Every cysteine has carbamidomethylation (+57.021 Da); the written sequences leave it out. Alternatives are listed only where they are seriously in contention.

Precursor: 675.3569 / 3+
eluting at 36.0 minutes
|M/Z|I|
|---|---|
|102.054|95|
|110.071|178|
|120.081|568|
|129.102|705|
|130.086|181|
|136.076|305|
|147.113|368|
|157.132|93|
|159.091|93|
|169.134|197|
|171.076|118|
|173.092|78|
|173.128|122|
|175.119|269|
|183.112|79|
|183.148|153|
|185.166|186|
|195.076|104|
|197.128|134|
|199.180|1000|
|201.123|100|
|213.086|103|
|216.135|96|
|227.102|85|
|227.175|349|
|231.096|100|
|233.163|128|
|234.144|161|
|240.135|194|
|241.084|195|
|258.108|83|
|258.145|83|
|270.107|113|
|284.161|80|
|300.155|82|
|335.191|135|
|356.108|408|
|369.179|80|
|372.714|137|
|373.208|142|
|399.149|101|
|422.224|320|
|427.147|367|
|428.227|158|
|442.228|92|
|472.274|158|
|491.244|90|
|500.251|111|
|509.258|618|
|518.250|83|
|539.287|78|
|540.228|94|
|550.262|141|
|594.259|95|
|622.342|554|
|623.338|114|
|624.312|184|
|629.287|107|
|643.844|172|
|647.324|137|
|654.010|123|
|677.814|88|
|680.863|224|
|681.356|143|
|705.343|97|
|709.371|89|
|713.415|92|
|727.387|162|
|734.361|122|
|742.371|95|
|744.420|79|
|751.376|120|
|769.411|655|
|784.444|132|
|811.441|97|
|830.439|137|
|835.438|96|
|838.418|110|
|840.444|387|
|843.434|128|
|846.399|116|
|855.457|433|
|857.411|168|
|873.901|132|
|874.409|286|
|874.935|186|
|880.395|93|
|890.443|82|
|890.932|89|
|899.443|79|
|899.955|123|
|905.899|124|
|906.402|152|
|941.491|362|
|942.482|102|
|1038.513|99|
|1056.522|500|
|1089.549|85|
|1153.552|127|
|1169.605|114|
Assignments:
y1 +K: 147.113
y2 +S: 234.144
y3 +T: 335.191
y4 +S: 422.224
y5 +S: 509.258
y6 +L: 622.342
y7 +F: 769.411
y8 +A: 840.444
y9 +T: 941.491
y10 +D: 1056.522
y11 +I: 1169.605
y16++: 899.443
b2 +LI: 227.175
b6: 727.387
b7 +Q: 855.457
b7++: 428.227
y1-H2O: 129.102
y1-NH3: 130.086
y2-H2O: 216.135
y5-H2O: 491.244
y10-H2O: 1038.513
y16-H2O++: 890.443
y16-NH3++: 890.932
b7-NH3: 838.418
a2: 199.180
internal TA: 173.092
internal LS-CO: 173.128
internal LS-H2O: 183.112
internal LS: 201.123
internal EK-H2O: 240.135
internal EK: 258.145
immonium E: 102.054
immonium F: 120.081
Sequence: LIEKENQIDTAFLSSTSK, firm, 99%
PTMs: none
Elemental formula: C88H146N22O32
Matched intensity: 50%
Bond coverage: 13 of 17
Neutral mass: 2023.049 Da
Residues the ladder does not order: E3-N6

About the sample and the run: Frag. method: HCD. Origin: chemical peptide synthesis.